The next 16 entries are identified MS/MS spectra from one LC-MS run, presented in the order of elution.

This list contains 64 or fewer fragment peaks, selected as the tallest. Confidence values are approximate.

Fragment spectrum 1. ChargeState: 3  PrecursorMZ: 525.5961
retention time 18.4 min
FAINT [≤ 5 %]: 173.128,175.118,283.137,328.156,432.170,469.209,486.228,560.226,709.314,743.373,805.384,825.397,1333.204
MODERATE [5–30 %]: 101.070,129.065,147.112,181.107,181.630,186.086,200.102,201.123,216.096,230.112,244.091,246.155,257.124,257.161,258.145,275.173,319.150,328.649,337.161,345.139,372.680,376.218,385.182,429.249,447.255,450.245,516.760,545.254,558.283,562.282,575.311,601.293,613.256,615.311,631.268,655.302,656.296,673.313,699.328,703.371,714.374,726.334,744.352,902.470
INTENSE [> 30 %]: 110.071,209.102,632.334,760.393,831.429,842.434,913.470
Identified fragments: y1 147.112; y2 275.173; y3 376.218; y4 447.255; y5 575.311; y6 632.334; y7 703.371; y8 760.393; y9 831.429; y10 902.470; b2 201.123; b5 545.254; b6 673.313; b7 744.352; y2-H2O 257.161; y2-NH3 258.145; y4-H2O 429.249; y5-NH3 558.283; y6-NH3 615.311; y8-NH3 743.373; b6-H2O 655.302; b7-H2O 726.334; a2 173.128; int(AG) 129.065; int(GQ) 186.086; int(QA) 200.102; int(SQ) 216.096; int(QT) 230.112; int(DQ) 244.091; int(AGQ) 257.124; int(QTD) 345.139; int(SQTD) 432.170; Q immonium 101.070
Match: ISQTDQAAGAGQATQK
P(correct): 0.99
Modified residues: none
Bonds covered: 12 of 15
Probable co-eluting peptide: HAQLPEEAR (2+), giving y1 175.118; b2 209.102; y2 246.155; b3 337.161; b4 450.245; y5 601.293; y6 714.374; b7 805.384; y7 842.434; y8 913.470

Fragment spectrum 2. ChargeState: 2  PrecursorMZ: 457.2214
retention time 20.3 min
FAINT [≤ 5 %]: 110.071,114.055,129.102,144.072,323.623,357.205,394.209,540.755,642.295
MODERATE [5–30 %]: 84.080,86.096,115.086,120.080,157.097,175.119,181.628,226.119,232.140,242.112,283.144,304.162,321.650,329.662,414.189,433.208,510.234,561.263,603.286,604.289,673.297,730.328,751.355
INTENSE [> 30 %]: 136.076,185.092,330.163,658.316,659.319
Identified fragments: y1 175.119; y2 304.162; y3 433.208; y4 561.263; y5 658.316; y5²⁺ 329.662; b1 114.055; b2 185.092; a2 157.097
Match: [Acetyl]-AAAPQEER
P(correct): 0.99
Modified residues: acetylation on the N-terminus
Bonds covered: 7 of 7

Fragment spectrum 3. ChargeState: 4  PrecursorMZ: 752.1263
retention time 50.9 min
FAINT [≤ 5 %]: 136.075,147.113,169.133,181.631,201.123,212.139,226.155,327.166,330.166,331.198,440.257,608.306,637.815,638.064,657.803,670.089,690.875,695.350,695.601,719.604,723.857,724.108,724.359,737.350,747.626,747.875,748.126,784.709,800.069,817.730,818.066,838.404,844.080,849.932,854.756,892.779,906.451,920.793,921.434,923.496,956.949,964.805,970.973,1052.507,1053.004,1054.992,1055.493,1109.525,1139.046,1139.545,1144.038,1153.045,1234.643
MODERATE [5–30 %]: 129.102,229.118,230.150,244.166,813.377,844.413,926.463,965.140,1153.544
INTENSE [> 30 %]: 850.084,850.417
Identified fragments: y1 147.113; y2 244.166; y3 331.198; y5 608.306; y6 737.350; y10²⁺ 657.803; y13²⁺ 813.377; y18²⁺ 1054.992; y20³⁺ 784.709; y21³⁺ 817.730; y22³⁺ 850.084; y23³⁺ 892.779; y24³⁺ 926.463; y25³⁺ 964.805; y25⁴⁺ 723.857; b2 229.118; b3 330.166; b13²⁺ 690.875; b21³⁺ 800.069; y1-H2O 129.102; y2-H2O 226.155; a2 201.123; parent-H2O⁴⁺ 747.626; parent-NH3⁴⁺ 747.875; Y immonium 136.075; y25⁴⁺ M+1 724.108; y25⁴⁺ M+2 724.359; parent-NH3⁴⁺ M+1 748.126; y21³⁺ M+1 818.066; y22³⁺ M+1 850.417; y25³⁺ M+1 965.140; y18²⁺ M+1 1055.493
Match: LDTKPVSRPVASEPVDREYEEYNSPK
P(correct): 0.99
Modified residues: none
Bonds covered: 14 of 25

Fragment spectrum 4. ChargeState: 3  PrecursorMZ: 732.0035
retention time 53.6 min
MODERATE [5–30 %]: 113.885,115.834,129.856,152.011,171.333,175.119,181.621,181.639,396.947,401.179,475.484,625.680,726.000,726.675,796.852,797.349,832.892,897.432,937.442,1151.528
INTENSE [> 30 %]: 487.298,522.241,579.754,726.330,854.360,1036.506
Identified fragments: y1 175.119; y5 487.298; y9 937.442; y10 1036.506; y11 1151.528; y15²⁺ 832.892; y16²⁺ 897.432; b3 401.179; b8²⁺ 522.241; b9²⁺ 579.754; b13²⁺ 796.852; b14²⁺ 854.360; b6-H2O 797.349; parent-H2O³⁺ 726.000; parent-NH3³⁺ 726.330
Match: REDEERLDDVGYDDVGGVR
P(correct): 0.90
Modified residues: none
Bonds covered: 8 of 18

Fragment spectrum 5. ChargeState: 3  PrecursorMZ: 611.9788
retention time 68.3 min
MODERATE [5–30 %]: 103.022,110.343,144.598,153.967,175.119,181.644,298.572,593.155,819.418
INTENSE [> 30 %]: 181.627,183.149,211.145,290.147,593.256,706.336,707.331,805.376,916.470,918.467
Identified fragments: y1 175.119; y2 290.147; y5 593.256; y6 706.336; y7 819.418; y8 916.470; b7 805.376; b8 918.467; int(LP-CO) 183.149; int(LP) 211.145
Match: KLAETM[Oxidation]DLPIISTDDR
P(correct): 0.90
Modified residues: oxidation on M6
Bonds covered: 7 of 15

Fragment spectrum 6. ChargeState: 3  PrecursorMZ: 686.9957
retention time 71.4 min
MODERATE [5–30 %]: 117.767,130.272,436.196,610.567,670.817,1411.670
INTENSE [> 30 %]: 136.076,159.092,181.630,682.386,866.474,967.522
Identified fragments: y6 682.386; y8 866.474; y9 967.522; y12²⁺ 670.817; y13 1411.670; Y immonium 136.076; W immonium 159.092
Match: YGGWALAEDETPSPHSITK
P(correct): 0.90
Modified residues: none
Bonds covered: 5 of 18

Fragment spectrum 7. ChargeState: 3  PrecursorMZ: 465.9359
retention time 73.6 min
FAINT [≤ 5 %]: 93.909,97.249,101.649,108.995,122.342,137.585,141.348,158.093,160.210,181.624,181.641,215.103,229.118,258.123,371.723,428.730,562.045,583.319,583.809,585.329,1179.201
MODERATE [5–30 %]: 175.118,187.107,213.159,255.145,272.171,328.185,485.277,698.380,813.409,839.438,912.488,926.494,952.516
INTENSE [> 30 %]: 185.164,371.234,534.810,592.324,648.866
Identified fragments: y1 175.118; y2 272.171; y3 371.234; y5 585.329; y7²⁺ 428.730; y8²⁺ 485.277; y9²⁺ 534.810; y10²⁺ 592.324; y11²⁺ 648.866; b2 213.159; b3 328.185; y1-NH3 158.093; y2-NH3 255.145; y7-NH3 839.438; y8-NH3 952.516; y10-H2O²⁺ 583.319; y10-NH3²⁺ 583.809; a2 185.164; int(DV-CO) 187.107; int(DV) 215.103; int(LD) 229.118
Match: VLDVIDRVDVPR
P(correct): 0.99
Modified residues: none
Bonds covered: 9 of 11

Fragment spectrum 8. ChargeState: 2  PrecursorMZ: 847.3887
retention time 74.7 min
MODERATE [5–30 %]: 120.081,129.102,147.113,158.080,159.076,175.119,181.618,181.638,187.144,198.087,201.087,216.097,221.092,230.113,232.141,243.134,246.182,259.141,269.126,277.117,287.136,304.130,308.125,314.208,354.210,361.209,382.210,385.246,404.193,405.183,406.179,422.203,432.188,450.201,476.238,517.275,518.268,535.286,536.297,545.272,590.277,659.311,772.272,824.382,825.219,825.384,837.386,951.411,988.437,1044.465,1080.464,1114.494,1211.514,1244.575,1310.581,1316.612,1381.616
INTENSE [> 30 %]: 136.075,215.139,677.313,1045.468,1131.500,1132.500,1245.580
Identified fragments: y1 147.113; y2 246.182; y3 361.209; y4 476.238; y5 590.277; y6 677.313; y7 824.382; y9 1044.465; y10 1131.500; y11 1244.575; b2 221.092; b5 450.201; y1-H2O 129.102; b3-H2O 304.130; b5-H2O 432.188; b6-H2O 545.272; a5 422.203; int(GTG-H2O) 198.087; int(GTG) 216.097; int(TGA) 230.113; int(GTGA) 287.136; int(SGY) 308.125; F immonium 120.081; Y immonium 136.075
Match: YGTGAISGYFSNDDVK
P(correct): 0.99
Modified residues: none
Bonds covered: 11 of 15

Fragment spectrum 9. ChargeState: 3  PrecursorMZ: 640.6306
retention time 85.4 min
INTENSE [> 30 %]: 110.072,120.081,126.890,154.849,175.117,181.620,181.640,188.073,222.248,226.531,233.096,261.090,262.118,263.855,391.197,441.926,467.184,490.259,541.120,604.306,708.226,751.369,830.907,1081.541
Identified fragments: y1 175.117; y3 391.197; y4 490.259; y5 604.306; y6 751.369; b2 261.090; a2 233.096; int(FN) 262.118; int(DVDH) 467.184; H immonium 110.072; F immonium 120.081
Match: MEDVDHIETVFNVSER
P(correct): 0.90
Modified residues: none
Bonds covered: 6 of 15

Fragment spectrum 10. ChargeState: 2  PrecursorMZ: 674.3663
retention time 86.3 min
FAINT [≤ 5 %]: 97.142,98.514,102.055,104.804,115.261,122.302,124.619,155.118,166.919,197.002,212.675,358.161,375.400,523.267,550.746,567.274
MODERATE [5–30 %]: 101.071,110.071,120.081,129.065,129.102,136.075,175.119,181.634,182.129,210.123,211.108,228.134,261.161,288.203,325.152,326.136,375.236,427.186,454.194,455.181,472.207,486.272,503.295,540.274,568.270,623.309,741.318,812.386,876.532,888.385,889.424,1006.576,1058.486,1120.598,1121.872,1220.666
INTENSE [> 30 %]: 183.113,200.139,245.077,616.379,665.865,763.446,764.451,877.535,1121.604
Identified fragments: y1 175.119; y2 288.203; y3 375.236; y4 503.295; y5 616.379; y6 763.446; y7 876.532; y9 1120.598; b2 228.134; b4 472.207; y4-NH3 486.272; b2-H2O 210.123; b2-NH3 211.108; b3-H2O 325.152; b3-NH3 326.136; b4-H2O 454.194; b4-NH3 455.181; b5-H2O 567.274; a1 101.071; a2 200.139; int(DE) 245.077; int(IF) 261.161; int(DEI) 358.161; E immonium 102.055; F immonium 120.081
Match: QVDEIFIQSIR
P(correct): 0.99
Modified residues: none
Bonds covered: 8 of 10

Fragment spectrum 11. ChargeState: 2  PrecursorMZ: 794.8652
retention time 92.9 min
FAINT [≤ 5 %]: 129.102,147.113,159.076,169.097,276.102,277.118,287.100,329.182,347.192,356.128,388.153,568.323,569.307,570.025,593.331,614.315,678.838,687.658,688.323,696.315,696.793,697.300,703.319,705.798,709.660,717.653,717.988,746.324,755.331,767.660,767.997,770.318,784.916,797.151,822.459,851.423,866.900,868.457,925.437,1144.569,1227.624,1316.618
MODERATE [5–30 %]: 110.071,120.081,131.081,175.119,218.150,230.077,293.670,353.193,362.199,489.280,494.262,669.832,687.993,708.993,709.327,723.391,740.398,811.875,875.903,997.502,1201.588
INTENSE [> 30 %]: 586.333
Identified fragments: y1 147.113; y2 218.150; y3 347.192; y4 494.262; y5 593.331; y6 740.398; y7 868.457; y8 997.502; y9 1144.569; y10 1201.588; y11 1316.618; b2 159.076; y1-H2O 129.102; y3-H2O 329.182; y7-NH3 851.423; a2 131.081; int(NDG) 287.100; F immonium 120.081
Match: SANDGFEQFVFEAK
P(correct): 0.99
Modified residues: none
Bonds covered: 12 of 13

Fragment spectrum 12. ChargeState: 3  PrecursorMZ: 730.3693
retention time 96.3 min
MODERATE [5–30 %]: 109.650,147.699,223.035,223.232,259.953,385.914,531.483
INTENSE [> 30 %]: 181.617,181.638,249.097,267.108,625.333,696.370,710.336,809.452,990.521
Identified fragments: y5 625.333; y6 696.370; y7 809.452; b2 267.108; b6 710.336; b2-H2O 249.097
Match: EHPFAQLAGSDNIIAFTTTR
P(correct): 0.90
Modified residues: none
Bonds covered: 5 of 19

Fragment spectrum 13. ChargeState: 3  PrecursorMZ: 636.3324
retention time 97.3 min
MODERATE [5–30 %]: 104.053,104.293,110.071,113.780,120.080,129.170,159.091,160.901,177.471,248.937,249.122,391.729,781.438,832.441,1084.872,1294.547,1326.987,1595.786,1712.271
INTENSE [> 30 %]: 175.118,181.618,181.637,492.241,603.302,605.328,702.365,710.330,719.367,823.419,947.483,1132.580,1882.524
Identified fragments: y1 175.118; y4 492.241; y5 605.328; y6 719.367; y8 947.483; y10 1132.580; b2 249.122; b9 832.441; F immonium 120.080
Match: FTIALGTAGQDLNLSTER
P(correct): 0.90
Modified residues: none
Bonds covered: 8 of 17

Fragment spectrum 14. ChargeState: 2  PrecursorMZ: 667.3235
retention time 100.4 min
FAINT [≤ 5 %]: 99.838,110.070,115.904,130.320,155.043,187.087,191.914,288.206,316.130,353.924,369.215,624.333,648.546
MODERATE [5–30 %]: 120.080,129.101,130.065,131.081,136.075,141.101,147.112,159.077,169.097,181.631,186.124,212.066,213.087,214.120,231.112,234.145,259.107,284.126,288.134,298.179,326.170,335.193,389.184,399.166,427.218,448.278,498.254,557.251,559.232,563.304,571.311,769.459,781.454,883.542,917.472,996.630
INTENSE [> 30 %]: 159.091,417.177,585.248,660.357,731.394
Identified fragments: y1 147.112; y2 234.145; y3 335.193; y4 448.278; y5 563.304; y6 660.357; y7 731.394; y8 917.472; b2 259.107; b3 316.130; b4 417.177; y1-H2O 129.101; b4-H2O 399.166; b5-H2O 585.248; a2 231.112; a3 288.134; a4 389.184; int(GT-CO) 131.081; int(AP-CO) 141.101; int(GT) 159.077; int(AP) 169.097; int(PD) 213.087; int(APD) 284.126; int(PDI) 326.170; int(PDIT) 427.218; F immonium 120.080; W immonium 159.091
Match: [Gln->pyro-Glu]-QFGTWAPDITSK
P(correct): 0.99
Modified residues: cyclisation to pyroglutamate on the N-terminus
Bonds covered: 10 of 11

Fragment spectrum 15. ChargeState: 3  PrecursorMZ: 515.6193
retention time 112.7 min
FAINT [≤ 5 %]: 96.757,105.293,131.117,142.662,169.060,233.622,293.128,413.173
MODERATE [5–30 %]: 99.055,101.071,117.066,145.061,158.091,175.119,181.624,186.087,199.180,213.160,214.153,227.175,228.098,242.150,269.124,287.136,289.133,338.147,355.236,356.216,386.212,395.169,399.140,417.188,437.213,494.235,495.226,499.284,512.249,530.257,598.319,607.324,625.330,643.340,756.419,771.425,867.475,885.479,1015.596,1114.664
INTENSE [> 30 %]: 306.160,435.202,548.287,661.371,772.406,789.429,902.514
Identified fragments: y1 175.119; y2 306.160; y3 435.202; y4 548.287; y5 661.371; y6 789.429; y7 902.514; y8 1015.596; y9 1114.664; b2 145.061; b6 530.257; b7 643.340; b8 756.419; y1-NH3 158.091; y2-NH3 289.133; y3-H2O 417.188; y6-H2O 771.425; y6-NH3 772.406; y6-H2O²⁺ 386.212; y7-NH3 885.479; b3-H2O 228.098; b6-H2O 512.249; b7-H2O 625.330; a2 117.066; int(GQ) 186.087; int(LL-CO) 199.180; int(VL) 213.160; int(LQ-CO) 214.153; int(LL) 227.175; int(LQ) 242.150; int(TGQ-H2O) 269.124; int(TGQ) 287.136; int(LLQ) 355.236; int(LLE) 356.216; Q immonium 101.071
Match: GSTGQVLLQLLEMR
P(correct): 0.99
Modified residues: none
Bonds covered: 10 of 13
Taxon: Arabidopsis thaliana

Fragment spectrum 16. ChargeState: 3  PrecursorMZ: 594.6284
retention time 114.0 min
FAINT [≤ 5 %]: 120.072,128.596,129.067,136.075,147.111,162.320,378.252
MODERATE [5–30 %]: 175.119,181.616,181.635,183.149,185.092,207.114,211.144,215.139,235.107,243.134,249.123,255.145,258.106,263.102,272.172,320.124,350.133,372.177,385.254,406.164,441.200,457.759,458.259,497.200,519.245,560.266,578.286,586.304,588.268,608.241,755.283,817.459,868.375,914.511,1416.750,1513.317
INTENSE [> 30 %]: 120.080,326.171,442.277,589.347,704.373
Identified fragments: y1 175.119; y2 272.172; y3 385.254; y4 442.277; y5 589.347; y6 704.373; y7 817.459; y8 914.511; y8²⁺ 457.759; b2 243.134; b3 372.177; b4 519.245; b7 868.375; y2-NH3 255.145; b5-H2O 588.268; a2 215.139; int(PL-CO) 183.149; int(FS-CO) 207.114; int(PL) 211.144; int(FS) 235.107; int(FD) 263.102; int(DFG) 320.124; int(DPL) 326.171; int(SFD) 350.133; int(EEF) 406.164; int(DPLD) 441.200; F immonium 120.080
Match: IEEFSFDPLDFGIPR
P(correct): 0.99
Modified residues: none
Bonds covered: 11 of 14

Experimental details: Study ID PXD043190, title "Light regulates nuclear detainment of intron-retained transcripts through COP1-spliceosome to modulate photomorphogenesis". Derived from Arabidopsis thaliana. Recorded for this sample: genotype: DCS3 overexpression (HA tag); treatment: immunoprecipitation bait DCS3 (HA tag). Protease used: trypsin. Spectra were acquired by HCD fragmentation; the instrument was Orbitrap Fusion.